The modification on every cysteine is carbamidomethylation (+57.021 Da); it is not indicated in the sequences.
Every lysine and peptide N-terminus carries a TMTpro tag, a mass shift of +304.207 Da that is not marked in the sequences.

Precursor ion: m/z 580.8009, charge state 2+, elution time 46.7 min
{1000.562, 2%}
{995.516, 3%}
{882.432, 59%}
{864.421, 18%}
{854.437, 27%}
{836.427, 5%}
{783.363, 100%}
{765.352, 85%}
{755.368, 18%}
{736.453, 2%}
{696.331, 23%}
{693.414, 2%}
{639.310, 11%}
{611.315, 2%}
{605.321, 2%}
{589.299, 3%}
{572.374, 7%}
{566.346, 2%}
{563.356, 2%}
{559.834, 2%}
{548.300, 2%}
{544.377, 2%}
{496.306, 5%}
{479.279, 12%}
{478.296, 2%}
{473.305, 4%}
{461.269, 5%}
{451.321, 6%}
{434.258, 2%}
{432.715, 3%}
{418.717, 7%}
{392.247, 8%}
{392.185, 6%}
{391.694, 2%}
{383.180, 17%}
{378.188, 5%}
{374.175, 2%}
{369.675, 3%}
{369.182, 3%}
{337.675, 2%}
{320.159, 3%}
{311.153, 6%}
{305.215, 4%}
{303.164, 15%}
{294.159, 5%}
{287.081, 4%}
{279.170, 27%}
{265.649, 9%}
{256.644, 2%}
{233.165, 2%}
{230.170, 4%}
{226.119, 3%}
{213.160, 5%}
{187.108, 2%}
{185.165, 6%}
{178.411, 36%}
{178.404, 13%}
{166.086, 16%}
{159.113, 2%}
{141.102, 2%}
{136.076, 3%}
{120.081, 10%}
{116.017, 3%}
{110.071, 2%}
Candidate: SSCGSVLF - confident
Molecular formula: C44[13C]7H82N10[15N]2O16S
Precursor error: +0.4 ppm
Explained intensity: 67%
Bond coverage: 7 of 7
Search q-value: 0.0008
Protein's organism: Homo sapiens
Specificity: one end was not made by the enzyme
Order taken from the database: none
Ions assigned: 120.081 (F immonium), 159.113 (int SV-CO), 166.086 (y1), 185.165 (int VL-CO), 187.108 (int SV), 213.160 (int VL), 279.170 (y2), 305.215 (tag ion), 392.247 (b1), 461.269 (b2-H2O), 479.279 (b2), 611.315 (a3), 639.310 (b3), 696.331 (b4), 755.368 (a5), 765.352 (b5-H2O), 783.363 (b5), 854.437 (a6), 864.421 (b6-H2O), 882.432 (b6), 995.516 (b7)

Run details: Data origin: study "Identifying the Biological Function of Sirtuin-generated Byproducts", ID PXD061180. Taxonomy: Homo sapiens. The sample: strain: HCT116; material: cell lysate; extract: soluble fraction after 48-58 °C heat gradient; multiplexed treatments: water control, O-acetyl-ADP-ribose, ADP-ribose, nicotinamide, NAD, AMP (1 mM each). Digestion enzyme: trypsin. Spectra from Orbitrap Fusion Lumos, fragmentation method HCD.